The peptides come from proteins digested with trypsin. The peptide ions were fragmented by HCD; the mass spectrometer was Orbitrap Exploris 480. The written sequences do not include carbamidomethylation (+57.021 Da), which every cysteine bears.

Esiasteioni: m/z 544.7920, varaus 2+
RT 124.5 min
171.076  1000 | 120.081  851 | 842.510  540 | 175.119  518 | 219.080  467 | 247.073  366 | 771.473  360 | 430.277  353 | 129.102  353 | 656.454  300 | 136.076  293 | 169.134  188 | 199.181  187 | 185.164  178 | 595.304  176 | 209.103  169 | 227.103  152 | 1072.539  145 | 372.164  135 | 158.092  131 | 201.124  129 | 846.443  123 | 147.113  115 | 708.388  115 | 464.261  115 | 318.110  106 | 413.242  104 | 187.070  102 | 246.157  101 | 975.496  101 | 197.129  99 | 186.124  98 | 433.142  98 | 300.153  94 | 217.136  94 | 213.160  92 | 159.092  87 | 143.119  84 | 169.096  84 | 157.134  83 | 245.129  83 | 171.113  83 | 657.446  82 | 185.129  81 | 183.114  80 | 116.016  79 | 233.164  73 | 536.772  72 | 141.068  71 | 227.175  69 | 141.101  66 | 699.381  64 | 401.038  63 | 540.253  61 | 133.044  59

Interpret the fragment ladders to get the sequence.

The precursor ion at m/z 544.7920 carries charge 2+, so its neutral mass is 1087.569 Da.

y series, read from the C-terminus, beginning at water plus a proton (19.018):
y1 175.119: +156.101 = R
y2 246.157: +71.038 = A
y4 430.277: +184.120 = a gap that may be A + L/I (this step gives no order)
y ion 771.473: +341.196 = an unresolved gap
y ion 842.510: +71.037 = A
Mass difference, last y ion to MH+: 246.07 = a gap that may be D + M (this step gives no order)

b series | from N-terminus | start H+ (1.007):
b2 247.073: +246.066 = a gap that may be D + M (this step gives no order)
b3 318.110: +71.037 = A
b4 433.142: +115.032 = D

Across the two ladders, b 433.142 to the complement of y 430.277: 226.17 = maybe L/I + L/I

These steps get as far as <gap 246.066>AD<gap 226.17><gap 184.120>AR, leaving the gaps open.

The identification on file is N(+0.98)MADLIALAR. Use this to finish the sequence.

- N(+0.98)M: calculated 246.067, observed 246.066
- LI: calculated 226.168, observed 226.17
- AL: calculated 184.121, observed 184.120
Calculated mass 1087.570 Da; observed 1087.569 Da.

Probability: 98%
Labelled peaks:
158.09	y1-NH3
175.12	y1
219.08	a2
246.16	y2
247.07	b2
300.15	internal ADL
318.11	b3
413.24	y8-NH3(2+)
430.28	y4
433.14	b4
771.47	y7
842.51	y8